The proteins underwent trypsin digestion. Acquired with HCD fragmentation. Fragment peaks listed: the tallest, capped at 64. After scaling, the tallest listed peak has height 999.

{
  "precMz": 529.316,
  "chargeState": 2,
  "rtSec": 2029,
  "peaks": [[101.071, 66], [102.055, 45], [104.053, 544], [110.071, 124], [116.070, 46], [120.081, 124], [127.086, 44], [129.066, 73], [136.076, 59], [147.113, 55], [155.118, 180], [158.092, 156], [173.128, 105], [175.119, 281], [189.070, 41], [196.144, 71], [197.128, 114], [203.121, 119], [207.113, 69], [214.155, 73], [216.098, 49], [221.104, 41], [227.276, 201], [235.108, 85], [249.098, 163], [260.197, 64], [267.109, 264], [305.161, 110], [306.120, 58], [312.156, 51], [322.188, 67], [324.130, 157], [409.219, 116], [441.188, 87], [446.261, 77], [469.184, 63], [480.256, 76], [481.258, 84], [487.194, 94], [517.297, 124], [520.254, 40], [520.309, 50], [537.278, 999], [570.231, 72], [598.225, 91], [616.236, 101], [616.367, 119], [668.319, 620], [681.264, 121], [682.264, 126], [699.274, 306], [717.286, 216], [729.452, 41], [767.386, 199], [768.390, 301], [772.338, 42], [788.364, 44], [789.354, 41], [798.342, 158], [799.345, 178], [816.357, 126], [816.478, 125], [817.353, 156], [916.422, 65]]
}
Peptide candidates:
- QLSIVAGELK [strong, 90%]
Mods: none; Chemical formula: C47H84N12O15; Intensity explained: 10%; Cleavages seen: 7 of 9; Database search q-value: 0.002; Measured neutral mass: 1056.617 Da; Cleavage: one end was not made by the enzyme; Order not fixed by the main ion series: Q1-L2, G7-E8
Peak assignments:
y8: 816.478
y5: 517.297
y6: 616.367
y4: 446.261
a2: 214.155
a1: 101.071
y2: 260.197
y1: 147.113
b3-NH3: 312.156
precursor-H2O++: 520.309
imm. E: 102.055
y7: 729.452